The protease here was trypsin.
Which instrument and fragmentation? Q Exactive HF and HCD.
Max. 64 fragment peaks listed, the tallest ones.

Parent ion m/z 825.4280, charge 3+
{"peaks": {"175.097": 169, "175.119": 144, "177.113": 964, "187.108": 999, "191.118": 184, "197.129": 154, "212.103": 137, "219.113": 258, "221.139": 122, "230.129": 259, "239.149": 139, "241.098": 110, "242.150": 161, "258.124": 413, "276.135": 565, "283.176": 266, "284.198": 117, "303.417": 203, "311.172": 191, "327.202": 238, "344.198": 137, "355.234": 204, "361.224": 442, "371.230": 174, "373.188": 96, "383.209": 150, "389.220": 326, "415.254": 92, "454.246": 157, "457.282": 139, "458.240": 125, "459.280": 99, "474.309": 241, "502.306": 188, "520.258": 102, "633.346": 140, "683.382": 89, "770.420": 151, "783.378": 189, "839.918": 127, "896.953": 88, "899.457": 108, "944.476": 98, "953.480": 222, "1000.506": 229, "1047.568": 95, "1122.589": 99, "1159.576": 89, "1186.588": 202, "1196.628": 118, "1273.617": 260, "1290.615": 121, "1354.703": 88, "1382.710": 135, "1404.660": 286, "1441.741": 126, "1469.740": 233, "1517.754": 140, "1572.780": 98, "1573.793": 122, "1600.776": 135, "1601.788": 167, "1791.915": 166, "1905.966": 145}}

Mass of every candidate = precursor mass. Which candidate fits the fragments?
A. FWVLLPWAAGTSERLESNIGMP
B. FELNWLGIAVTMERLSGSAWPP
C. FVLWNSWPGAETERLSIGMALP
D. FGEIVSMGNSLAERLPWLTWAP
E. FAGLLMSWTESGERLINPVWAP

The answer is E. Matched b and y ions by option: 0 for A, 0 for B, 0 for C, 4 for D and 12 for E.

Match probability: 99%
Peak assignments:
y(2): 187.108
a(2): 191.118
b(2): 219.113
int AGL: 242.150
b(3)-18: 258.124
b(3): 276.135
int GLL: 284.198
int NPV: 311.172
int AGLL: 355.234
a(4): 361.224
y(3): 373.188
int PVW: 383.209
b(4): 389.220
y(4)-18: 454.246
a(5): 474.309
b(5): 502.306
b(6): 633.346
b(14)^2: 783.378
b(15)^2: 839.918
b(17)-18^2: 944.476
b(17)^2: 953.480
b(16): 1791.915
b(17): 1905.966